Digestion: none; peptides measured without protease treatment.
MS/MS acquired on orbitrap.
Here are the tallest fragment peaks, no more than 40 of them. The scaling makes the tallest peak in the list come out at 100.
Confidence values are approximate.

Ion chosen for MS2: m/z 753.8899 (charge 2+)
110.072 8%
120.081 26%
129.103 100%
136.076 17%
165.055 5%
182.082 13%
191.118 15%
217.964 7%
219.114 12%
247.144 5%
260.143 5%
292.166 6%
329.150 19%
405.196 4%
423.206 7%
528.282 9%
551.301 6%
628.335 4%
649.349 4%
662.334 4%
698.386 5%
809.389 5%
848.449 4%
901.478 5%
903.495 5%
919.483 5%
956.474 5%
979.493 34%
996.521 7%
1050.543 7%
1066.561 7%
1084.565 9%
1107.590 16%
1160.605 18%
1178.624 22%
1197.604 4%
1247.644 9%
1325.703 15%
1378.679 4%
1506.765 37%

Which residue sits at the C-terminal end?
Tyrosine (Y).

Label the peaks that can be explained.
1506.77 [p] | 979.49 [b8] | 120.08 [immonium F] | 1178.62 [b10] | 329.15 [y2] | 1160.61 [b10-H2O] | 136.08 [immonium Y] | 1107.59 [b9] | 191.12 [internal AF-CO] | 1325.70 [b11] | 182.08 [y1] | 219.11 [internal AF] | 528.28 [y4] | 1084.57 [y9] | 1247.64 [y10] | 1066.56 [y9-H2O] | 423.21 [b3] | 292.17 [internal YK] | 551.30 [b4] | 809.39 [b6] | 956.47 [y8] | 260.14 [b2] | 698.39 [y6] | 662.33 [b5-H2O] | 405.20 [b6^2] | 1378.68 [y11]

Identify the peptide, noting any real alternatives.
KMYKEEGLKAFY
How sure: 0.99
Other possibilities: none